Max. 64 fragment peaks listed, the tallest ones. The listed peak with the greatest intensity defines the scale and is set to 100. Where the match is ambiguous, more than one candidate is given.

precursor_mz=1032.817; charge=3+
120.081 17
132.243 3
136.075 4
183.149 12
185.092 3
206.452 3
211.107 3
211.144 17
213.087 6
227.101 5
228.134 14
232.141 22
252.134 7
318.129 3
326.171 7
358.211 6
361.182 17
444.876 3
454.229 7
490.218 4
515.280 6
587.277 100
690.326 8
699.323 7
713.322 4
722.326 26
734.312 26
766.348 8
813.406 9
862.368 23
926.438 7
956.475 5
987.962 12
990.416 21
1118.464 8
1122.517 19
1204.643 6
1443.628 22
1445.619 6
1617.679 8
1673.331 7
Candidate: VQATWMYLEPIFSSPDIQQQM(+15.99)PEEGR 0.90
Modified residues: oxidation on M21; Intensity explained: 83%; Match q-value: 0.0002; Protein: Dynein axonemal heavy chain 7 (Dhc36C, A0A6H2EJG3); Organism: Drosophila melanogaster
Assigned peaks: 587.277 y5, 734.312 y6, 722.326 y12^2+, 862.368 y7, 1443.628 y12, 232.141 y2, 990.416 y8, 1122.517 b9, 361.182 y3, 120.081 F immonium, 211.144 internal PI, 228.134 b2, 183.149 internal PI-CO, 987.962 y17^2+, 690.326 y12-CH4SO^2+, 699.323 b6-H2O, 454.229 internal PDIQ, 326.171 internal PDI, 213.087 internal PD, 358.211 internal PIF, 227.101 internal EP, 136.075 Y immonium, 713.322 y12-H2O^2+, 490.218 y4, 185.092 internal SP, 211.107 b2-NH3

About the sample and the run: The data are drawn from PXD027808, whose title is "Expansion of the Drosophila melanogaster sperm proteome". Species: Drosophila melanogaster. The proteins underwent trypsin digestion. The instrument was Q Exactive.